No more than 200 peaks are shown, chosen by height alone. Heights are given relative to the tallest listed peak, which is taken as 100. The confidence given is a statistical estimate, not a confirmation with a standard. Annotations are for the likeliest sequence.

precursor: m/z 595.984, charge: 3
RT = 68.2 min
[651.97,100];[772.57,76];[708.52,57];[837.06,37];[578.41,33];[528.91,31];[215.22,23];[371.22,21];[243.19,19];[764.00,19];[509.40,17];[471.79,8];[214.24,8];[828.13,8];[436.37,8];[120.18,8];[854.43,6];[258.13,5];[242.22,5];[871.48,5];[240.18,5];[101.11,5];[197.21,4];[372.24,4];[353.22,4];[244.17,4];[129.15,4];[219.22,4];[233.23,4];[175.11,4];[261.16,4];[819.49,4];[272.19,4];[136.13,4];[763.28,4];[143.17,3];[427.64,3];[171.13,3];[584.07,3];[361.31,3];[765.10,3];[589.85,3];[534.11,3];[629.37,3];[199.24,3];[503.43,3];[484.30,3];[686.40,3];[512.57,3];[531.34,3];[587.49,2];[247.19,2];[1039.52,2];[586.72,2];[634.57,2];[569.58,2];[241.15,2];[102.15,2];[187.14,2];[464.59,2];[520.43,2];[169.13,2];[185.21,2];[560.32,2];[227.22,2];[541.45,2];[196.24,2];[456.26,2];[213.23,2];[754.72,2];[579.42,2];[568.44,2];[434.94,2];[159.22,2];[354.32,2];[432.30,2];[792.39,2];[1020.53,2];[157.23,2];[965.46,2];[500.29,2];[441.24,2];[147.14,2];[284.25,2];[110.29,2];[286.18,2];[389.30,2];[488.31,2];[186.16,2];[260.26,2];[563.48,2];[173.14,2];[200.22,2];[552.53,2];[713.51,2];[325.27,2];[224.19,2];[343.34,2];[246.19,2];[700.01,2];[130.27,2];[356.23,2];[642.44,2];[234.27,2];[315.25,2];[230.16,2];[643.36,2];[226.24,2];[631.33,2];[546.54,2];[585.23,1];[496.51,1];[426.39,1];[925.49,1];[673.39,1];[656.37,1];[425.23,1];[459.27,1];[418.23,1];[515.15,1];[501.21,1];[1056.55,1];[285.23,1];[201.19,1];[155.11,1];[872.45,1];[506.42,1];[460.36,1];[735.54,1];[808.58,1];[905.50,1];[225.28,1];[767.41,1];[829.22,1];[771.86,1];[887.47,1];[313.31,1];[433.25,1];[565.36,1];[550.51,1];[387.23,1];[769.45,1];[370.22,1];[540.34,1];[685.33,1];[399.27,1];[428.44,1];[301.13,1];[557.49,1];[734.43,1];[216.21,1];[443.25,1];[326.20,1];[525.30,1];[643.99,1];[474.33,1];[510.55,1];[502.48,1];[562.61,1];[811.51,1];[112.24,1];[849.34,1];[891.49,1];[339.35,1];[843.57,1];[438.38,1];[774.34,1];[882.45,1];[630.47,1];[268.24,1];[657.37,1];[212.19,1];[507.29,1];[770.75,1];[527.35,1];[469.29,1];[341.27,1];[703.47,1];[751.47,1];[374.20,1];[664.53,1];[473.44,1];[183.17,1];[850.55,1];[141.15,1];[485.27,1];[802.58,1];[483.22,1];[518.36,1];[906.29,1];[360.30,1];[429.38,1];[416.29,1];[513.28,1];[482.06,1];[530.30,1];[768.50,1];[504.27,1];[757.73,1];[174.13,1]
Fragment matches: 651.97 [y11²⁺], 772.57 [y13²⁺], 708.52 [y12²⁺], 837.06 [y14²⁺], 578.41 [y10²⁺], 528.91 [y9²⁺], 215.22 [a2], 371.22 [b3], 243.19 [b2], 471.79 [y8²⁺], 828.13 [y14-H2O²⁺], 436.37 [y7²⁺], 120.18 [imm F], 871.48 [y7], 372.24 [b3 isotope], 175.11 [y1], 272.19 [y2], 629.37 [y4-NH3], 484.30 [b4], 686.40 [y5-NH3], 872.45 [y7 isotope], 630.47 [y4-NH3 isotope], 485.27 [b4 isotope]
Candidates:
1. IEQIFVNAPAGW(diox)RPR (prob. 0.85)
Elemental formula: C81H124N24O22; Explained intensity: 56%; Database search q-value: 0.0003

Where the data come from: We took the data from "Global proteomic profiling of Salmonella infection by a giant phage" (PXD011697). Sample details: organism: Salmonella enterica serovar Typhimurium; material: cells; medium: M9CA medium with glucose. The digestion used trypsin. Which instrument? Orbitrap Fusion Lumos. Expect fragment mass errors of up to 0.5 m/z.